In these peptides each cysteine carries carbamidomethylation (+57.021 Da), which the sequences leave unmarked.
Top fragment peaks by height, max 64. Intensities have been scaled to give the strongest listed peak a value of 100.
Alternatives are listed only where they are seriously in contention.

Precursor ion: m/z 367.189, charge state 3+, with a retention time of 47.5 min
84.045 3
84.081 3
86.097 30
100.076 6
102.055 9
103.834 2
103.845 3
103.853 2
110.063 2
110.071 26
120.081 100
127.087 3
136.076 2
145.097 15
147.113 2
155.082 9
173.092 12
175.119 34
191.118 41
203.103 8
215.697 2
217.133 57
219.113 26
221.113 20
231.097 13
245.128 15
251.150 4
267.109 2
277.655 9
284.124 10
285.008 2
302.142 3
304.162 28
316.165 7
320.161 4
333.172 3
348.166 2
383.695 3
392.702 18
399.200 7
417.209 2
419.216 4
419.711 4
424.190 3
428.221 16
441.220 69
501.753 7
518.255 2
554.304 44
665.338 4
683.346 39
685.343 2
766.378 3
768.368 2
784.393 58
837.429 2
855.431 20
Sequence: PFATELHER, firm
Elemental formula: C49H74N14O15
Matched intensity: 93%
Cleavages seen: 8 of 8
Organism: Homo sapiens
Neutral mass: 1098.545 Da
Termini: one end was not made by the enzyme
Order not shown by the fragments: none
Peak assignments: 84.05 [E-H2O immonium], 86.10 [L/I immonium], 102.06 [E immonium], 110.07 [H immonium], 120.08 [F immonium], 145.10 [internal AT-CO], 155.08 [internal AT-H2O], 173.09 [internal AT], 175.12 [y1], 191.12 [internal FA-CO], 203.10 [internal TE-CO], 217.13 [a2], 219.11 [internal FA], 221.11 [y3(2+)], 231.10 [internal TE], 245.13 [b2], 251.15 [internal LH], 267.11 [internal HE], 277.66 [y4(2+)], 304.16 [y2], 316.17 [b3], 320.16 [internal FAT], 333.17 [y5-H2O(2+)], 383.70 [y6-H2O(2+)], 392.70 [y6(2+)], 399.20 [b4-H2O], 417.21 [b4], 419.22 [y7-H2O(2+)], 424.19 [y3-NH3], 428.22 [y7(2+)], 441.22 [y3], 501.75 [y8(2+)], 554.30 [y4], 665.34 [y5-H2O], 683.35 [y5], 766.38 [y6-H2O], 784.39 [y6], 855.43 [y7]

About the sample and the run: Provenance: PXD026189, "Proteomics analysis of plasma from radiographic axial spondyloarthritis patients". Sample species: Homo sapiens. Conditions of this sample: material: depleted plasma; treatment: adalimumab; clinical group: axial spondyloarthritis, responder. The proteins were cleaved with trypsin. Data were collected on Q Exactive HF.